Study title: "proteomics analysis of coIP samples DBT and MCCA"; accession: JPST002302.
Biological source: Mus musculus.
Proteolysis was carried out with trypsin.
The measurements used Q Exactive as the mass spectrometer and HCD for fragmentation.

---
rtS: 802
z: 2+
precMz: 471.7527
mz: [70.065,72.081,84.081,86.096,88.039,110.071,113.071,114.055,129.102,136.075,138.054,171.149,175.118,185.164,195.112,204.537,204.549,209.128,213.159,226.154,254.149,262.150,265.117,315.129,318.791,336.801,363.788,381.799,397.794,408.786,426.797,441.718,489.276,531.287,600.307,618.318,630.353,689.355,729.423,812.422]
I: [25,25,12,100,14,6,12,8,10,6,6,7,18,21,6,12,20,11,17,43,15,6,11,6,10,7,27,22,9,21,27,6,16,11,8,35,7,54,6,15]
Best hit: [+26.0157]-NLAENISR (high, 85%)
Theoretical neutral mass: 941.4930 Da; Precursor mass error: -2.3 ppm; Explained intensity: 45%; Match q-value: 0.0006; Neutral mass: 941.491 Da; Stretches of unproven order: N1-L2, N5-I6
Assignments: 175.118 is y(1); 262.150 is y(2); 489.276 is y(4); 618.318 is y(5); 689.355 is y(6); 254.149 is b(2); 600.307 is y(5)-H2O; 113.071 is a(1); 226.154 is a(2); 315.129 is internal-AEN; 86.096 is immonium L/I